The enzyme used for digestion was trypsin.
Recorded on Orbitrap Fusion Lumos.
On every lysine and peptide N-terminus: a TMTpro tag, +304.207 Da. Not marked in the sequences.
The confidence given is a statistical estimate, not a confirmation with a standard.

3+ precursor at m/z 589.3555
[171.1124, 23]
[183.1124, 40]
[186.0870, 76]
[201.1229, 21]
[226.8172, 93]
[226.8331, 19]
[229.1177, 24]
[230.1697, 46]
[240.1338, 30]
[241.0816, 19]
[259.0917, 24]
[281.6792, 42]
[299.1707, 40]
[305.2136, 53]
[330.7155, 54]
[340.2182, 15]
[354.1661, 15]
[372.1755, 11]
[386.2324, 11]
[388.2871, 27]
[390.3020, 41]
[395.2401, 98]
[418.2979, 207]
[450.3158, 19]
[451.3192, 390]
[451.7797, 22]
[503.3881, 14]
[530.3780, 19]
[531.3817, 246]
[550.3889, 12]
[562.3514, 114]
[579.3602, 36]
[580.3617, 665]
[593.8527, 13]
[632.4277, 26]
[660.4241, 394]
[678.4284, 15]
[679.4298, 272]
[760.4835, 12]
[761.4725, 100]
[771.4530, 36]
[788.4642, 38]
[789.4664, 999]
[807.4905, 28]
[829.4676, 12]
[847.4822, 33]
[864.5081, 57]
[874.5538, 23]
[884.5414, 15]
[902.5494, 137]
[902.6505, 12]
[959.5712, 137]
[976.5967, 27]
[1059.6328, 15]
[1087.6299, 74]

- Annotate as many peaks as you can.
  y1 451.3192
y2 580.3617
y3 679.4298
y3^2 340.2182
y4 807.4905
y5 864.5081
b1 418.2979
b2 531.3817
b3 660.4241
b4 789.4664
b5 902.5494
b6 959.5712
b7 1087.6299
y2-H2O 562.3514
y2-H2O^2 281.6792
y4-H2O^2 395.2401
y5-NH3 847.4822
b4-H2O 771.4530
b5-H2O 884.5414
a1 390.3020
a2 503.3881
a3 632.4277
a4 761.4725
a5 874.5538
a7 1059.6328
int LG 171.1124
int GQ 186.0870
int VE-CO 201.1229
int VE 229.1177
int EE-H2O 241.0816
int EE 259.0917
int LGQ 299.1707
int LEE-H2O 354.1661
int LEE 372.1755
cleaved tag 305.2136

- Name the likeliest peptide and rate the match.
  LLEELGQVEK
Reliability: 99%
Other contenders: none in contention

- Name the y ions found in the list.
  y1, y2, y3, y4 and y5.

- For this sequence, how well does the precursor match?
  That is an error of -2.0 ppm, since the calculated m/z is 589.3567.